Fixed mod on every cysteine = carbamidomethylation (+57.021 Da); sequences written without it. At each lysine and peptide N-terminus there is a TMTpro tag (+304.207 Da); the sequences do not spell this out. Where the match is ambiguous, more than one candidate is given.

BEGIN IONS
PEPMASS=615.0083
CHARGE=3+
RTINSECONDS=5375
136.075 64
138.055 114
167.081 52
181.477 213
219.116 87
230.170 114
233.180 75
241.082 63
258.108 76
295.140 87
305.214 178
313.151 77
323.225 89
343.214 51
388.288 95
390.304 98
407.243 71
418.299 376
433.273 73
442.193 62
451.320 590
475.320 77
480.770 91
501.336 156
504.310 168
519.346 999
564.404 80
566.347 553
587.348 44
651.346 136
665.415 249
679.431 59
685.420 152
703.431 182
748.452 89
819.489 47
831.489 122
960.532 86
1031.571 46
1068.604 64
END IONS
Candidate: LTPSQEAM[Oxidation]VDK, probability 99%
PTMs: oxidation on M8
Formula: C67[13C]14H137N15[15N]4O26S
Calculated monoisotopic mass: 1842.0054 Da
Intensity explained: 69%
Backbone bonds with an ion: 9 of 10
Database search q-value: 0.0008
Measured neutral mass: 1842.003 Da
Residues the ladder does not order: P3-S4
Ions assigned:
internal QE	258.108
internal PSQ-H2O	295.140
tag ion	305.214
internal PSQ	313.151
a1	390.304
b1	418.299
internal PSQE	442.193
y1	451.320
b2-H2O	501.336
b2	519.346
y2	566.347
y3	665.415
b4-H2O	685.420
b4	703.431
y4-CH4SO	748.452
y5-CH4SO	819.489
b5	831.489
b6	960.532
b7	1031.571

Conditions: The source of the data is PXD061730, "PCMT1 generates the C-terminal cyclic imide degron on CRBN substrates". Species in the dataset: Homo sapiens and Mus musculus. Enzymatic digestion was performed using trypsin. Fragmentation was carried out by HCD, with Orbitrap Eclipse as the instrument.